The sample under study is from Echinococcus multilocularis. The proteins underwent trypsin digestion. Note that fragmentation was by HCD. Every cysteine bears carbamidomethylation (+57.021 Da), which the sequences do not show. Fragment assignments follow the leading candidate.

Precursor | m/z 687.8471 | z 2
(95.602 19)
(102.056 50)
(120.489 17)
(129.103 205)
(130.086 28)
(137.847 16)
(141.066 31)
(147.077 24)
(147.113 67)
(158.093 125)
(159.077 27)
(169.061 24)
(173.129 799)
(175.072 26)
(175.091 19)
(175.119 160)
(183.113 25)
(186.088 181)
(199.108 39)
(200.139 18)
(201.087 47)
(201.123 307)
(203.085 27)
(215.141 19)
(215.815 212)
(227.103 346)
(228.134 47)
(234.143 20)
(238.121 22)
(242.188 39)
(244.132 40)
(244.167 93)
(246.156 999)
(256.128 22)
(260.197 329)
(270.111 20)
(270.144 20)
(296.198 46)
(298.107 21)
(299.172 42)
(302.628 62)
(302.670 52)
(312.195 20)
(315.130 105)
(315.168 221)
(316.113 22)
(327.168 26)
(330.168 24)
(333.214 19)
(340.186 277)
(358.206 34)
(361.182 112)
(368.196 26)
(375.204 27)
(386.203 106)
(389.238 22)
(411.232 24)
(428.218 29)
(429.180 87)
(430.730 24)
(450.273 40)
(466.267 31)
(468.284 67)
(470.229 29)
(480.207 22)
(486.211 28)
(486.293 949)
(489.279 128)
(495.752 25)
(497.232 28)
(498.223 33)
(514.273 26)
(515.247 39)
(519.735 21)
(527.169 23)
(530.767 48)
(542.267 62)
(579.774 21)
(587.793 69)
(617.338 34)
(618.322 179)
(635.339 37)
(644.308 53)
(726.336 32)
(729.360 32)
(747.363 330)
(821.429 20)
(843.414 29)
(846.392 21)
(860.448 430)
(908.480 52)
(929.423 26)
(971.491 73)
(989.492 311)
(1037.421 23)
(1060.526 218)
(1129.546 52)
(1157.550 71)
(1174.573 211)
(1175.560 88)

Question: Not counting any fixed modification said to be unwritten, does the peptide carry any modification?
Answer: No.

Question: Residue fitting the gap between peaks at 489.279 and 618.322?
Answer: Subtraction gives 129.043, which matches the residue mass of glutamate (E) (129.043).

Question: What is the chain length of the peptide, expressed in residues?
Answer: 12 residues long.

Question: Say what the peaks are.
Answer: 175.12 = y1 +R, 246.16 = y2 +A, 361.18 = y3 +D, 489.28 = y4 +K, 618.32 = y5 +E, 747.36 = y6 +E, 860.45 = y7 +L, 430.73 = y7++, 989.49 = y8 +E, 1060.53 = y9 +A, 530.77 = y9++, 1174.57 = y10 +N, 587.79 = y10++, 201.12 = b2 +SL, 315.17 = b3 +N, 386.20 = b4 +A, 515.25 = b5 +E, 1129.55 = b10, 158.09 = y1-NH3, 729.36 = y6-H2O, 843.41 = y7-NH3, 1157.55 = y10-NH3, 183.11 = b2-H2O, 368.20 = b4-H2O, 497.23 = b5-H2O, 498.22 = b5-NH3, 173.13 = a2, 358.21 = a4, 186.09 = internal-NA, 200.14 = internal-LN-CO, 201.09 = internal-AE, 228.13 = internal-LN, 244.13 = internal-KD, 299.17 = internal-LNA, 315.13 = internal-NAE, 102.06 = immonium E

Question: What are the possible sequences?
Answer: SLNAELEEKDAR
Reliability: secure
Runners-up: none found

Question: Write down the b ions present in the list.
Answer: b2, b3, b4, b5 and b10.

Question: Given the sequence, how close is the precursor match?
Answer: The calculated m/z equals 687.8466; accordingly, the error equals +0.7 ppm.